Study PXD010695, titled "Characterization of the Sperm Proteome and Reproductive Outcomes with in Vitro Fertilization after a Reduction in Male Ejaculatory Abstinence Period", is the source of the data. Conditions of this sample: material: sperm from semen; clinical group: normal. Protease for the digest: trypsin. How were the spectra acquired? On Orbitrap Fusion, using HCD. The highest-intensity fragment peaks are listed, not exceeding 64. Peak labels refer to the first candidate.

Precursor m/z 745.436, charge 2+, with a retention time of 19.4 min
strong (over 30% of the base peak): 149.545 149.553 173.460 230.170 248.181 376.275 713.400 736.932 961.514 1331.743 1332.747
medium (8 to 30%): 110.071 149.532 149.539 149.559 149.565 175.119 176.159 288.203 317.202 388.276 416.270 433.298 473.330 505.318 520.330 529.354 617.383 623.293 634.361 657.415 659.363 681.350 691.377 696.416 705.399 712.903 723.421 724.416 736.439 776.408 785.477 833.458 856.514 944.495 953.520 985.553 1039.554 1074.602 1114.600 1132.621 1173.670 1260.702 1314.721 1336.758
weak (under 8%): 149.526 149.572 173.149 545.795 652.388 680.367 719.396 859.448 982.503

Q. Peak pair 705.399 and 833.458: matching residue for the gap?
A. The two peaks differ by 128.059; this matches glutamine (Q), residue mass 128.059.

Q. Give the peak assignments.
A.
y1: 376.275
y2: 505.318
y3: 634.361
y4: 705.399
y5: 833.458
y6: 961.514
y7: 1074.602
y8: 1173.670
b1: 317.202
b2: 416.270
b3: 529.354
b4: 657.415
b5: 785.477
b6: 856.514
b7: 985.553
b8: 1114.600
y6-NH3: 944.495
a2: 388.276
precursor-H2O^2: 736.439
precursor-NH3^2: 736.932
intact tag: 230.170

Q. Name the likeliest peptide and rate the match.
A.
* (+229.16)-SVIQQAEEK(+229.16), probability 0.99

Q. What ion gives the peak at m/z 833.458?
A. m/z 833.458 = y5; the last 5 residues (QAEEK), charge 1+.